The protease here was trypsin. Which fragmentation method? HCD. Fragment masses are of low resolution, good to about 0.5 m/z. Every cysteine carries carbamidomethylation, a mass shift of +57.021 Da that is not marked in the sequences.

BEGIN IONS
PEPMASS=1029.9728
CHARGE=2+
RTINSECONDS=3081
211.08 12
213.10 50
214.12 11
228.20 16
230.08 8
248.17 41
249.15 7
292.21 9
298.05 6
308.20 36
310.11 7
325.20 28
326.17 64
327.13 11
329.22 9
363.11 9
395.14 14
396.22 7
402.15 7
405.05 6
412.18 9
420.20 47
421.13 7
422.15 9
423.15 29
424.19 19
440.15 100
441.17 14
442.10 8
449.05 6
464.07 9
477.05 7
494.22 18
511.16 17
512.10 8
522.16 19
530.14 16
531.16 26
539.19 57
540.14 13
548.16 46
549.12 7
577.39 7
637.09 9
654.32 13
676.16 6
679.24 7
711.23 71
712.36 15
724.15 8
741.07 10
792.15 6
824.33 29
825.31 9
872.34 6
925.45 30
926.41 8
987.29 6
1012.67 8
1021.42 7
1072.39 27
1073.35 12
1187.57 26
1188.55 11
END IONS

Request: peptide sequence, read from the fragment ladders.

Taking the precursor at m/z 1029.9728 with its charge of 2+, we get a neutral mass of 2057.931 Da.

From the C-terminus, the y series, with water plus one proton (19.018) as its origin:
y2 248.17: +229.15 = a mass that would fit D + N, or K/Q + T
y3 363.11: +114.94 = D
y4 420.20: +57.09 = G
y5 548.16: +127.96 = K/Q
y6 711.23: +163.07 = Y
y7 824.33: +113.10 = L/I
y8 925.45: +101.12 = T
y9 1072.39: +146.94 = F
y10 1187.57: +115.18 = D
Subtract the last y ion from the whole peptide (MH+): 871.37 = a gap of unknown composition

The b ladder begins at 1.007 (a proton) and is read from the N-terminus:
b2 213.10: +212.09 = a mass that would fit D + P, or L/I + V
b3 326.17: +113.07 = L/I
b4 440.15: +113.98 = N
b5 539.19: +99.04 = V
b6 654.32: +115.13 = D
b8 872.34: +218.02 = a mass that would fit A + F, or A + M(+15.99), or M + S
b9 987.29: +114.95 = D

Partial sequence: <gap 212.09>LNVD<gap 218.02>DFTLY(K/Q)GD<gap 229.15>. Each L may be isoleucine.

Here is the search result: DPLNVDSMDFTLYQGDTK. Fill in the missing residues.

DP accounts for the 212.09 gap (calc. 212.080).
SM accounts for the 218.02 gap (calc. 218.073).
TK accounts for the 229.15 gap (calc. 229.143).
Whole peptide: calculated 2057.925 Da, measured 2057.931.

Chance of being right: 99%
What each peak is:
m/z 440.15: b4
m/z 711.23: y6
m/z 326.17: b3
m/z 539.19: b5
m/z 213.10: b2
m/z 420.20: y4
m/z 548.16: y5
m/z 248.17: y2
m/z 308.20: b3-H2O
m/z 925.45: y8
m/z 423.15: b4-NH3
m/z 824.33: y7
m/z 1072.39: y9
m/z 531.16: y5-NH3
m/z 1187.57: y10
m/z 522.16: b5-NH3
m/z 511.16: a5
m/z 530.14: y5-H2O
m/z 712.36: y6 isotope
m/z 441.17: b4 isotope
m/z 540.14: b5 isotope
m/z 654.32: b6
m/z 1073.35: y9 isotope
m/z 1188.55: y10 isotope
m/z 825.31: y7 isotope
m/z 363.11: y3
m/z 422.15: b4-H2O
m/z 412.18: a4
m/z 926.41: y8 isotope
m/z 230.08: y2-H2O
m/z 724.15: b7-NH3
m/z 402.15: y4-H2O
m/z 549.12: y5 isotope
m/z 421.13: y4 isotope
m/z 872.34: b8
m/z 298.05: a3
m/z 987.29: b9